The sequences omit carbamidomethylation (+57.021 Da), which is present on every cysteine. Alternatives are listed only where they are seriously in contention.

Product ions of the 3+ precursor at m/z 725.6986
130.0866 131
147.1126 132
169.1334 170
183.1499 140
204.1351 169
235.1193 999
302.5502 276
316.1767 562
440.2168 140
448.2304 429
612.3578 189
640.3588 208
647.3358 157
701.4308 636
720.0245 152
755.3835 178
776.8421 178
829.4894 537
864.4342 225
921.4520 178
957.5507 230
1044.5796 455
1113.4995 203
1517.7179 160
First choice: HPVNPIDENDSQQSTRPLK
Conf.: near certain
Other contenders: nothing close
Mods: none
Chemical formula: C91H147N29O33
Calculated mass: 2174.0716 Da
Error: +1.1 ppm
Intensity explained: 81%
Backbone bonds with an ion: 9 of 18
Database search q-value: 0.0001
Protein match: spermidine synthase (KK1_012456, A0A151TGK5)
Protein positions: 283-301
Species: Cajanus cajan
Fragment matches:
130.0866 131 <y1-NH3>
147.1126 132 <y1>
169.1334 170 <unknown>
183.1499 140 <unknown>
204.1351 169 <unknown>
235.1193 999 <b2>
302.5502 276 <unknown>
316.1767 562 <b3-H2O>
440.2168 140 <internal NPID>
448.2304 429 <b4>
612.3578 189 <unknown>
640.3588 208 <b6-H2O>
647.3358 157 <unknown>
701.4308 636 <y6>
720.0245 152 <parent-NH3(3+)>
755.3835 178 <b7-H2O>
776.8421 178 <unknown>
829.4894 537 <y7>
864.4342 225 <y15(2+)>
921.4520 178 <y16(2+)>
957.5507 230 <y8>
1044.5796 455 <y9>
1113.4995 203 <b10-H2O>
1517.7179 160 <y13>

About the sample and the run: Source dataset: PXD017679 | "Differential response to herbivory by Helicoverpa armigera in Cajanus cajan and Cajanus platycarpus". The origin of the sample is Cajanus cajan. Recorded for this sample: material: leaf. For digestion, trypsin was used. What were the spectra measured on? Q Exactive HF.